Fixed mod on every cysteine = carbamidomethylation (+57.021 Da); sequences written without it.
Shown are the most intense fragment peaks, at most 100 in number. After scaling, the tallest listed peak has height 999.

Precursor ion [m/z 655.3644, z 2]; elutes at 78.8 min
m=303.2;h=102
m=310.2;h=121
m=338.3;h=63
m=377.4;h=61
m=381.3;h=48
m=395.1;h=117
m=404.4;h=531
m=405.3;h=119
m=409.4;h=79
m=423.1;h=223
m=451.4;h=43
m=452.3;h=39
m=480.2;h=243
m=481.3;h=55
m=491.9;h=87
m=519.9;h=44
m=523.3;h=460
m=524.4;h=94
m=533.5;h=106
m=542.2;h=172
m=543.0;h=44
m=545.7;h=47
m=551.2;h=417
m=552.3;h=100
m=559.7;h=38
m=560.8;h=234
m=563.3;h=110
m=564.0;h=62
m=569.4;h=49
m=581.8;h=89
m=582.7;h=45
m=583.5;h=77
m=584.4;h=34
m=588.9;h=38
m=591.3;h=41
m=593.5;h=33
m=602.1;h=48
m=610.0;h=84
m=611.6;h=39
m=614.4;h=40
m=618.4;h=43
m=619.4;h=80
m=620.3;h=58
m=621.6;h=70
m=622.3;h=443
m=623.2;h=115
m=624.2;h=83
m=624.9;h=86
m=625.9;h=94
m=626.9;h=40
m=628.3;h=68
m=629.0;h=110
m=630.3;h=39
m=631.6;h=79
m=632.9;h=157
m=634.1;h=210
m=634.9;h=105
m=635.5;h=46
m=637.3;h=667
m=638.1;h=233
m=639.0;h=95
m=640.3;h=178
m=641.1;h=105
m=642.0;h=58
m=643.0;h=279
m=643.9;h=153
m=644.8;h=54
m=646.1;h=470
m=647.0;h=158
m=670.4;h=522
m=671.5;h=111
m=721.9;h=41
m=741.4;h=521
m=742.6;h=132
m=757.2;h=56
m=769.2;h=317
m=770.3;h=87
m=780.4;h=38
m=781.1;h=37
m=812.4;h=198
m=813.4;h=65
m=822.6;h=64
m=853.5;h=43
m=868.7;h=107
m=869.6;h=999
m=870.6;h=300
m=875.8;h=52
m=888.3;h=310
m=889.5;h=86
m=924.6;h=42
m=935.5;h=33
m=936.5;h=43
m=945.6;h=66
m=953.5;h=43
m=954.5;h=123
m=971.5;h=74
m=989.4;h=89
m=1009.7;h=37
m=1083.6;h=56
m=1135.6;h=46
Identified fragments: 523.3 is y4, 670.4 is y5 +F, 741.4 is y6 +A, 812.4 is y7 +A, 869.6 is y8 +G, 491.9 is y9++ +I, 1083.6 is y10 +T, 569.4 is b6, 640.3 is b7 +A, 423.1 is b4-H2O, 480.2 is b5-H2O, 622.3 is b7-H2O, 646.1 is prec-H2O++, 481.3 is b5-H2O isotope, 524.4 is y4 isotope, 623.2 is b7-H2O isotope, 671.5 is y5 isotope, 742.6 is y6 isotope, 813.4 is y7 isotope, 870.6 is y8 isotope
Peptide call: EPTIGAAFLTQR[Label:13C(6)]
Match confidence: good
Other possibilities: none in contention
PTMs: a heavy SILAC label on R12; Elemental formula: C52[13C]6H94N16O18; Calculated monoisotopic mass: 1308.7133 Da; Intensity explained: 39%; Bond coverage: 7 of 11; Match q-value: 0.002; Measured neutral mass: 1308.714 Da

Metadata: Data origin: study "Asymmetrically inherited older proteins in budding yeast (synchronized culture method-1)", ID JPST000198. Derived from Saccharomyces cerevisiae. The study looks for older proteins that are asymmetrically kept by budding yeast mother cells during division. Cells were synchronized in G1 with alpha-factor mating pheromone, then grown through one cycle while newly made proteins were labelled with a stable isotope amino acid. Mother and daughter cells were then separated and analysed in three datasets, each split into fractions. The sample: material: mother cells; treatment: alpha-factor synchronization; time: one cell cycle after G1 release; fraction: fraction 11. Proteins were cut into peptides with trypsin. Instrument of acquisition: LTQ Orbitrap. Fragment masses are of low resolution, good to about 0.5 m/z.